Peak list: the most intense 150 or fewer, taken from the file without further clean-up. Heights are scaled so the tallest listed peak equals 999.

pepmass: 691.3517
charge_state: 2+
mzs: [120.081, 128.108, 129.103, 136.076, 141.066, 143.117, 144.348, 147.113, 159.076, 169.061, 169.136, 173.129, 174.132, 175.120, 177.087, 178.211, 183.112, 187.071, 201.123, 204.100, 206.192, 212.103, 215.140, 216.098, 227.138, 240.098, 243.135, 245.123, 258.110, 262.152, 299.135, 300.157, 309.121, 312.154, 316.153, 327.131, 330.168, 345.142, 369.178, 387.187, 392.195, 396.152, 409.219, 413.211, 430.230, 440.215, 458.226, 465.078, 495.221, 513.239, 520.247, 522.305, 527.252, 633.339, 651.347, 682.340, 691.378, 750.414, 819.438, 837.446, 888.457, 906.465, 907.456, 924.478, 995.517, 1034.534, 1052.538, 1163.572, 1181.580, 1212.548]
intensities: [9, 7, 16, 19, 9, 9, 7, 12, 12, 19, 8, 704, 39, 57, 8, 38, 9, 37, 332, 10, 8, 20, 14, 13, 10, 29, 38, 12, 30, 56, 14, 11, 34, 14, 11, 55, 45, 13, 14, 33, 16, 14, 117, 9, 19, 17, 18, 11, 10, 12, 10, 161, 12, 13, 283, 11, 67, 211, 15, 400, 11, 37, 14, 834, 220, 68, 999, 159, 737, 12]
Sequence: SLEGASSVELFSR
Match confidence: confident
Formula: C59H96N16O22
Precursor mass error: +0.2 ppm
Matched intensity: 93%
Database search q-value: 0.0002
Measured neutral mass: 1380.689 Da
Stretches of unproven order: S1-L2
Explained peaks: immonium F = 120.081; internal-AS-H2O = 141.066; internal-AS = 159.076; internal-EG-H2O = 169.061; a2 = 173.129; a2 M+1 = 174.132; y1 = 175.120; b2-H2O = 183.112; internal-EG = 187.071; b2 = 201.123; internal-LE-CO = 215.140; internal-GAS = 216.098; internal-EGA-H2O = 240.098; internal-LE = 243.135; y2-NH3 = 245.123; internal-EGA = 258.110; y2 = 262.152; internal-LEG = 300.157; b3-H2O = 312.154; internal-SVE = 316.153; b3 = 330.168; internal-EGAS = 345.142; b4-H2O = 369.178; b4 = 387.187; y3-NH3 = 392.195; y3 = 409.219; a5 = 430.230; b5-H2O = 440.215; b5 = 458.226; y4 = 522.305; b6-H2O = 527.252; y5-H2O = 633.339; y5 = 651.347; parent-H2O^2 = 682.340; y6 = 750.414; y7-H2O = 819.438; y7 = 837.446; y8-H2O = 906.465; y8-NH3 = 907.456; y8 = 924.478; y9 = 995.517; y10-H2O = 1034.534; y10 = 1052.538; y11-H2O = 1163.572; y11 = 1181.580

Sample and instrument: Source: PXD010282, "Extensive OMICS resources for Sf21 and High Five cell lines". Species in the dataset: Spodoptera frugiperda and Trichoplusia ni. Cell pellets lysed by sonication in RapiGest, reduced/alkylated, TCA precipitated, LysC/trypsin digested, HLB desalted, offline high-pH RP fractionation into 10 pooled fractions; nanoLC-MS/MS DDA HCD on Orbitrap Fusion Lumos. Conditions of this sample: strain: High Five; material: cells; extract: tryptic peptides, high pH reversed-phase prefractionated; method: MaxQuant Andromeda peak list, HCD FTMS. Enzymatic digestion was performed using trypsin. Where isotope peaks gave a fragment's charge, it was converted to its singly charged m/z.